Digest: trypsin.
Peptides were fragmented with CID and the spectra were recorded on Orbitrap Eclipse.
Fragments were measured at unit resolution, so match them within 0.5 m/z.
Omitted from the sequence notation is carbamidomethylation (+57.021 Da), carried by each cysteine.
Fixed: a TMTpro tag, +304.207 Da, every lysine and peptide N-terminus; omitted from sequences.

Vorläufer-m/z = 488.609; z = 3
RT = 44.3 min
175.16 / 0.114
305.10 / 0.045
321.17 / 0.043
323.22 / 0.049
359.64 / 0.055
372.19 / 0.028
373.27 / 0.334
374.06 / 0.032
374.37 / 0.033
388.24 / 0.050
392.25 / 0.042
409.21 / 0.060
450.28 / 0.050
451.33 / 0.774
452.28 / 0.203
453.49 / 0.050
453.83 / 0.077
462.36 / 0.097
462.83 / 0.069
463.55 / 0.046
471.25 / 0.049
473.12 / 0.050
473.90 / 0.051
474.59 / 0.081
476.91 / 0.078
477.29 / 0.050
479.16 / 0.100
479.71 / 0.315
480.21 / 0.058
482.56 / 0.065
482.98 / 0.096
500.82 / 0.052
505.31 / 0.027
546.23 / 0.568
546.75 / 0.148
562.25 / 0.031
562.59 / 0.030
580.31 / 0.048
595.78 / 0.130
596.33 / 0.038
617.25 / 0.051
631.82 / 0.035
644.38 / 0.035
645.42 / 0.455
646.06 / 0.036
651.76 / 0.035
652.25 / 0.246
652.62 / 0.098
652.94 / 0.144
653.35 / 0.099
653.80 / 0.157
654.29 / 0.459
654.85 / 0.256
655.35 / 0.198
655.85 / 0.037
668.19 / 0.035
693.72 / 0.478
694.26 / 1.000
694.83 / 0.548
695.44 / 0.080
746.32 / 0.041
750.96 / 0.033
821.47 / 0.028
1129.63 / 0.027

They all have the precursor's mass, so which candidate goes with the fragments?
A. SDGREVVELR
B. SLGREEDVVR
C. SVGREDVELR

B, i.e. SLGREEDVVR.

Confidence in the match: 99%
Explained peaks: [(175.16, "y1"), (373.27, "y3"), (392.25, "b1"), (477.29, "a2"), (482.98, "prec-H2O+++"), (505.31, "b2"), (546.23, "b7++"), (562.25, "b3"), (595.78, "b8++"), (617.25, "y5"), (645.42, "b9++"), (746.32, "y6")]